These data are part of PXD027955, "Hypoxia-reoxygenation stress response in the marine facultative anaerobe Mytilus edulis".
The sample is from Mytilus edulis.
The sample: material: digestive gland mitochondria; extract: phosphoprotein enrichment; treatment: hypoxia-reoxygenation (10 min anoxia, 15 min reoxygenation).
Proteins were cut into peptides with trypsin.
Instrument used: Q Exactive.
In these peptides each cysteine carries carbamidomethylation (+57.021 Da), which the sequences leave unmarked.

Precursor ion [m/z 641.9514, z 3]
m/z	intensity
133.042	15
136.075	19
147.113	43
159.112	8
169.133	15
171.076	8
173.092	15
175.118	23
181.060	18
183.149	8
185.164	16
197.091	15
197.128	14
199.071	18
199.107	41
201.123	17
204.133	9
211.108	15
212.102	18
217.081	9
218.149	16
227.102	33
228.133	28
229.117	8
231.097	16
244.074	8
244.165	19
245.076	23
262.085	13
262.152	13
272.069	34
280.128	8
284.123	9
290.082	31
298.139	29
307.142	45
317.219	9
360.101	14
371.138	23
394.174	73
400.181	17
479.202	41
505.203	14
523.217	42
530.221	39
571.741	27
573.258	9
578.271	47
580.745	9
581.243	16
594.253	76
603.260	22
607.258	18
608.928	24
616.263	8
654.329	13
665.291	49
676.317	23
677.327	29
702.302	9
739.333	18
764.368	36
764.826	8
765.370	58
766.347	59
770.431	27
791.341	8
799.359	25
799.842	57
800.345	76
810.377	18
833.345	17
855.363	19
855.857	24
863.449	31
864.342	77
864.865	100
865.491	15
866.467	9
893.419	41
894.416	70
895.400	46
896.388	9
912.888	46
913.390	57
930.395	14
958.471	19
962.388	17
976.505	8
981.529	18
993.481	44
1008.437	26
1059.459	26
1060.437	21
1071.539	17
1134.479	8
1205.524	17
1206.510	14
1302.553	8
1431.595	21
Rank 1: VPEATRDEMETAAESCK
P(correct): 99%
Intensity explained: 28%; Bond coverage: 9 of 16; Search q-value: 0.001; Observed mass: 1922.832 Da
Fragment matches: imm C(cam) = 133.042 | y1 = 147.113 | a2 = 169.133 | b2 = 197.128 | internal PEA-H2O = 280.128 | internal PEA = 298.139 | y2 = 307.142 | y3 = 394.174 | y4-H2O = 505.203 | y4 = 523.217 | y5 = 594.253 | y16³⁺ = 608.928 | y6 = 665.291 | y14²⁺ = 799.842 | b15-H2O²⁺ = 800.345 | y15-H2O²⁺ = 855.363 | y15-NH3²⁺ = 855.857 | y16²⁺ = 912.888 | y16²⁺+i = 913.390